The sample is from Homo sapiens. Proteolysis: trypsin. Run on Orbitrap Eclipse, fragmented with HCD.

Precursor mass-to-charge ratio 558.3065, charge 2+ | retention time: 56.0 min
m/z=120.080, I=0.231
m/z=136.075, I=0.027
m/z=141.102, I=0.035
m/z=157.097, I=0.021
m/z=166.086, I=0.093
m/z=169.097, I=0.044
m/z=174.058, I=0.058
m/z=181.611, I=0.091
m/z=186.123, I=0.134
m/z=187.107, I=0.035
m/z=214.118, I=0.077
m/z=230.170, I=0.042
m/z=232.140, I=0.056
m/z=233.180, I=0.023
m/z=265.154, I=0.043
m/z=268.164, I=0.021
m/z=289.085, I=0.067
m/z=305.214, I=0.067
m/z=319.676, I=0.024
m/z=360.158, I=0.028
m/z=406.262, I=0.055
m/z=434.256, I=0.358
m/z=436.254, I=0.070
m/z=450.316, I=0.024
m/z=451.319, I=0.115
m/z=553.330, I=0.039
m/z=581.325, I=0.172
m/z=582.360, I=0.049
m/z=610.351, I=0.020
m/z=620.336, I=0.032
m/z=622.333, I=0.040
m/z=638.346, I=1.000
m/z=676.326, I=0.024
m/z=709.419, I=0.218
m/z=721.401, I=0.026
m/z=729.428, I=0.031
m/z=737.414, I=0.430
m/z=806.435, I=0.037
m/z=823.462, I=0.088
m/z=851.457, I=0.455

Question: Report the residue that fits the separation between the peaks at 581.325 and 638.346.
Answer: The gap amounts to 57.021; the matching residue is glycine (G) at residue mass 57.021.

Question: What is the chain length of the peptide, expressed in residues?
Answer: Residue count: 7.

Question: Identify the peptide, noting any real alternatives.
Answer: [TMTpro]-EFGVNVF, probability 99%

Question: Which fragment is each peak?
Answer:
120.080 → F immonium
157.097 → int. GV
166.086 → y1
186.123 → int. VN-CO
214.118 → int. VN
265.154 → y2
305.214 → whole tag
406.262 → a1
434.256 → b1
553.330 → a2
581.325 → b2
610.351 → a3
620.336 → b3-H2O
638.346 → b3
709.419 → a4
737.414 → b4
823.462 → a5
851.457 → b5

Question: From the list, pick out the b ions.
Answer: b1, b2, b3, b4 and b5.

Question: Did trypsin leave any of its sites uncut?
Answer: No missed sites.

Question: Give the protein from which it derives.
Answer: Cochlin (COCH, O43405), residues 291 to 297.